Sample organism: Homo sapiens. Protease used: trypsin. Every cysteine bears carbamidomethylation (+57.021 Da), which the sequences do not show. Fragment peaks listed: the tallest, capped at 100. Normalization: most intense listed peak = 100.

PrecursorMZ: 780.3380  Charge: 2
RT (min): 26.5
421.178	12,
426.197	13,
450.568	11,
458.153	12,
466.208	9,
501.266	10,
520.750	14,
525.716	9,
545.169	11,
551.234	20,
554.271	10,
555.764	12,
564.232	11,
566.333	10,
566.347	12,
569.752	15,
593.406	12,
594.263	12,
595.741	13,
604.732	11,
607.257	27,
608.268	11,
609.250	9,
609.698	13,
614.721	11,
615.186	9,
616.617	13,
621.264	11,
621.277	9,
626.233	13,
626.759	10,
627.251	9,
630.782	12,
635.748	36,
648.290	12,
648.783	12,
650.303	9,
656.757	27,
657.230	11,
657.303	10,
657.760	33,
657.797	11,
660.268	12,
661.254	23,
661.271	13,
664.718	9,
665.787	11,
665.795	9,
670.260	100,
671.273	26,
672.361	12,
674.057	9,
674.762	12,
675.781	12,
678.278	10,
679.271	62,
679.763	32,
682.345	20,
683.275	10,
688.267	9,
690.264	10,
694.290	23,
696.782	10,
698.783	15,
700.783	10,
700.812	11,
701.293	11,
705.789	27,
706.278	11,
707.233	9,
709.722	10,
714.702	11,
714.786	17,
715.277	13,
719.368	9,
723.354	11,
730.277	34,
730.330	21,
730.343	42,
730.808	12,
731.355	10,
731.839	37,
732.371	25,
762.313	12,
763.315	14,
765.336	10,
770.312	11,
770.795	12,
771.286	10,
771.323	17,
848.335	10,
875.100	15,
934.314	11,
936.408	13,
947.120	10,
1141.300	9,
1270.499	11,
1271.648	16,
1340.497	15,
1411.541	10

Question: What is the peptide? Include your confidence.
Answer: LRNS[+79.9663]LDSSDSDSAL
Match probability: 85%
Other possibilities: LRNSLDS[+79.9663]SDSDSAL - 5%
Localization is not certain.

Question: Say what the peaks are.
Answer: b9-H2O^2 at 525.716, b4 at 551.234, b5-H3PO4 at 566.347, y6 at 607.257, b11^2 at 635.748, b13-H3PO4^2 at 665.795, b12-H2O^2 at 670.260, b12^2 at 679.271, y7 at 694.290, b13-NH3^2 at 706.278, b13^2 at 714.786, y13-NH3^2 at 715.277, b6-NH3 at 762.313, y8-H2O at 763.315, prec-H2O^2 at 771.323, b11 at 1270.499, b12-NH3 at 1340.497, b13-NH3 at 1411.541

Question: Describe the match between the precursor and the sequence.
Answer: +6.6 ppm, based on a calculated m/z of 780.3329.